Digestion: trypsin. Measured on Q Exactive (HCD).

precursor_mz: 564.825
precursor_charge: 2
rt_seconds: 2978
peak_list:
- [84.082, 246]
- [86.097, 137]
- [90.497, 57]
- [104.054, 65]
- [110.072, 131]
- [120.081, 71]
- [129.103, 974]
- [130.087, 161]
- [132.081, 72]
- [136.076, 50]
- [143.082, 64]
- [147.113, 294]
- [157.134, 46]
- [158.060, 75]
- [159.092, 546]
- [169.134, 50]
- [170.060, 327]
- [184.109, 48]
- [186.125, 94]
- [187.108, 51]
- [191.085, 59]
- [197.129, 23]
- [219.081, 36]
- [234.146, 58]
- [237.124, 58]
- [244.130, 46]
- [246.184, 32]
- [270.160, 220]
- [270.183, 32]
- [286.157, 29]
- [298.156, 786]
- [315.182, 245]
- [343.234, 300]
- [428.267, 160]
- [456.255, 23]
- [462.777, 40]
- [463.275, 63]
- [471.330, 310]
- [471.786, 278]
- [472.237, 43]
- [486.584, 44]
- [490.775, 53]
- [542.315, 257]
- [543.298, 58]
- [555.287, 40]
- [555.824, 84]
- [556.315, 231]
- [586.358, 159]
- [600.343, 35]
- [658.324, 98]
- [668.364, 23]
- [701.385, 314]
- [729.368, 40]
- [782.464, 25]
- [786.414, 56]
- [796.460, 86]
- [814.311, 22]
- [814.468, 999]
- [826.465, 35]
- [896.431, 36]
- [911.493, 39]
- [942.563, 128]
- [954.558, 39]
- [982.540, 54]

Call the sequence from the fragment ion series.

Precursor: m/z 564.825; charge: 2+; neutral mass: 1127.635 Da.

For the y series, read from the C-terminus and start from water plus a proton (19.018):
y1 147.113: +128.095 = K
y2 246.184: +99.071 = V
y3 343.234: +97.050 = P
y4 471.330: +128.096 = K
y5 586.358: +115.028 = D
y6 701.385: +115.027 = D
y7 814.468: +113.083 = L/I
y8 942.563: +128.095 = K
Gap from the last y ion to MH+: 186.08 = W

The b ions, taken from the N-terminus, build up from a proton (1.007):
b2 315.182: +314.175 = tentatively K + W, order unknown
b3 428.267: +113.085 = L/I
b4 543.298: +115.031 = D
b5 658.324: +115.026 = D
b6 786.414: +128.090 = K
b8 982.540: +196.126 = tentatively P + V, order unknown
What remains between the final b ion and the whole peptide (MH+, less water)? 128.09 = K

Assigned peptide WKIDDKPVK, theoretical mass 1127.634 Da. The ladders do not distinguish L from I.

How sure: 0.99
Peak annotations: 84.082 -> Imm-K-NH3; 86.097 -> Imm-L/I; 129.103 -> y1-H2O; 130.087 -> y1-NH3; 147.113 -> y1; 159.092 -> Imm-W; 169.134 -> internal PV-CO; 197.129 -> internal PV; 244.130 -> internal DK; 246.184 -> y2; 298.156 -> b2-NH3; 315.182 -> b2; 343.234 -> y3; 428.267 -> b3; 462.777 -> y8-H2O++; 463.275 -> y8-NH3++; 471.330 -> y4; 471.786 -> y8++; 543.298 -> b4; 555.824 -> p-H2O++; 556.315 -> p-NH3++; 586.358 -> y5; 658.324 -> b5; 701.385 -> y6; 786.414 -> b6; 796.460 -> y7-H2O; 814.468 -> y7; 942.563 -> y8; 982.540 -> b8